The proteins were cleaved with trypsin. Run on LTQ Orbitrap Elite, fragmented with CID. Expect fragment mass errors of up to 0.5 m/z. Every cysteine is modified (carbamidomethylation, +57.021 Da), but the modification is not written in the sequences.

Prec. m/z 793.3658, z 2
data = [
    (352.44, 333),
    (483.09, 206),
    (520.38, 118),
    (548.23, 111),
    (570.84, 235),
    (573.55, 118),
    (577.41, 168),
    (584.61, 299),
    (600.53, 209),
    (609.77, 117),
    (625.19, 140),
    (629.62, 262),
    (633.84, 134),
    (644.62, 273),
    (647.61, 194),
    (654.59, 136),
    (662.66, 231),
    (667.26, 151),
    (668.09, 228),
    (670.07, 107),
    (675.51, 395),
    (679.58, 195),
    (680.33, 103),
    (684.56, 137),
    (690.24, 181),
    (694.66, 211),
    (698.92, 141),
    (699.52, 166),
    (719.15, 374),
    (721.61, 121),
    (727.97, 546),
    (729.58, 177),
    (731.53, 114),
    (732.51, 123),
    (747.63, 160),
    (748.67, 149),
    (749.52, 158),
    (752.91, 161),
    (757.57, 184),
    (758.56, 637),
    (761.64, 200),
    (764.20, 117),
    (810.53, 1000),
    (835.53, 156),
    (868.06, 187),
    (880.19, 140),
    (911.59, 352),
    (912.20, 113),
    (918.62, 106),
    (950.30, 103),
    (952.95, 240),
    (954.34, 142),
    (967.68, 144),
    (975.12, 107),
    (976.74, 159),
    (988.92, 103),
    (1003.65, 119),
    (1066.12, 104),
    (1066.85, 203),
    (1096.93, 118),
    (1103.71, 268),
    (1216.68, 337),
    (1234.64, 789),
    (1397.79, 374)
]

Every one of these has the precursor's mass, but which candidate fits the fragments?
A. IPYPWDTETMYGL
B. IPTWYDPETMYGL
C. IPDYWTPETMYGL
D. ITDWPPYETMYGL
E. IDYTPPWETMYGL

Answer C: IPDYWTPETMYGL.

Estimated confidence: 99%
Peak assignments: y3 = 352.44, y7 = 810.53, y8 = 911.59, b5 = 675.51, b9 = 1103.71, b10 = 1234.64, b11 = 1397.79, b6-H2O = 758.56, b10-H2O = 1216.68